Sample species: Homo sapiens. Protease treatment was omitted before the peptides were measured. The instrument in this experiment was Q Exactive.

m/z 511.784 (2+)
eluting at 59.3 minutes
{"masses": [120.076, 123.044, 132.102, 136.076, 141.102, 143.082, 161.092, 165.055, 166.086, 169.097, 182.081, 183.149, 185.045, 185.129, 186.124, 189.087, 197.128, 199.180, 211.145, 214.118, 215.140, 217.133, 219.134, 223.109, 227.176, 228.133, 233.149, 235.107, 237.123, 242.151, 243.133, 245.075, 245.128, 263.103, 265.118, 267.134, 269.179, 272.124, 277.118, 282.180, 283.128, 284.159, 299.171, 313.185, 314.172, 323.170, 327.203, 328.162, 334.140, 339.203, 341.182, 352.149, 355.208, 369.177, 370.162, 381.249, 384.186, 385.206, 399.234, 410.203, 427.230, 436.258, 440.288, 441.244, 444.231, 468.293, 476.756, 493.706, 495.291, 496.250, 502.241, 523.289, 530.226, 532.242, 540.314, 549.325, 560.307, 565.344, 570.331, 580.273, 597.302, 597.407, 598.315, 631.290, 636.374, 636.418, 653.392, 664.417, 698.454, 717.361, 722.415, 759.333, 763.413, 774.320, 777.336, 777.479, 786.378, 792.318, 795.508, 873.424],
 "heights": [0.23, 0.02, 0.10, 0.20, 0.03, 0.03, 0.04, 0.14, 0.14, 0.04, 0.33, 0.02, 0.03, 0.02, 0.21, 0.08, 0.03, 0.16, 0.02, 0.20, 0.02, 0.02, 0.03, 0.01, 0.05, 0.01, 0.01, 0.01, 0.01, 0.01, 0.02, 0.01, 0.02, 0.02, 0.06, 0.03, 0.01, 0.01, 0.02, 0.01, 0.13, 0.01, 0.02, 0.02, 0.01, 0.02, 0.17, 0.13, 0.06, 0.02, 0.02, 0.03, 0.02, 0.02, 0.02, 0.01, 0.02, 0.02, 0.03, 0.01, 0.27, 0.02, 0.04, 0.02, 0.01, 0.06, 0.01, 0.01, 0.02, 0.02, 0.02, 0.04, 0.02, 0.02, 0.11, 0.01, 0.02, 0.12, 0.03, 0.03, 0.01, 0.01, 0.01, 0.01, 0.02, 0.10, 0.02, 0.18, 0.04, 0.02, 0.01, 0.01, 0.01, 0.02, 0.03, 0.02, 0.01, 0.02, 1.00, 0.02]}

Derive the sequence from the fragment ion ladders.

Precursor m/z = 511.784, charge = 2+, neutral mass = 1021.553 Da.

The y series goes from the C-terminus, and its starting value is water plus a proton (19.018):
y1 182.081: +163.063 = Y
y2 283.128: +101.047 = T
y3 370.162: +87.034 = S
Final y -> MH+: 652.40 = residues not identified by this step

With a proton (1.007) as the starting point, the b ladder from the N-terminus reads:
b2 214.118: +213.111 = possibly G + R, or N + V
b3 328.162: +114.044 = N
b4 427.230: +99.068 = V
b5 540.314: +113.084 = L/I
b6 653.392: +113.078 = L/I
Last b ion to MH+ minus water: 351.16 = residues not identified by this step

So far the sequence reads [213.111 Da]NVLLSTY, with masses in place of the unread parts. Mass does not tell L from I, so L stands for either.

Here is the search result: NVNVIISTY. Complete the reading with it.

The gap of 213.111 is NV, calculated 213.111.
Its calculated mass is 1021.544 Da, and the precursor gives 1021.553.

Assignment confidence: 99%
Matched peaks:
* 182.081 = y1
* 427.230 = b4
* 186.124 = a2
* 214.118 = b2
* 136.076 = imm. Y
* 327.203 = NVI internal
* 283.128 = y2
* 328.162 = b3
* 540.314 = b5
* 265.118 = y2-H2O
* 523.289 = b5-NH3
* 440.288 = NVII internal
* 399.234 = a4
* 352.149 = y3-H2O
* 653.392 = b6
* 313.185 = VNV internal
* 636.374 = b6-NH3
* 370.162 = y3
* 410.203 = b4-NH3
* 722.415 = b7-H2O